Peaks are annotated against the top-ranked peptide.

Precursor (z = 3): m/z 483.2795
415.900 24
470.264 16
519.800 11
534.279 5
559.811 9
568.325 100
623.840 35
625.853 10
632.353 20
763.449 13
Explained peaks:
| m/z | ion |
|---|---|
| 470.264 | y7++ |
| 519.800 | y8++ |
| 534.279 | y4-NH3 |
| 559.811 | y9-NH3++ |
| 568.325 | y9++ |
| 623.840 | y10-NH3++ |
| 632.353 | y10++ |
Peptide: ALQPVFQIYGRR, probability 90%
Molecular formula: C67H106N20O16; Theoretical neutral mass: 1446.8096 Da; Error: +4.9 ppm; Cleavages seen: 4 of 11; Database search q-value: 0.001; Protein match: Putative 4-hydroxy-4-methyl-2-oxoglutarate aldolase 1 (At3g02770, Q9M8R9); Organism: Arabidopsis thaliana

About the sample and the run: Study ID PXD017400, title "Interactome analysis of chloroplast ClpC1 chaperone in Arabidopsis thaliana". The sample was sourced from Arabidopsis thaliana. Sample conditions: material: rosette leaf, StrepTactin affinity eluate. The proteins were cleaved with trypsin. Recorded on Q Exactive.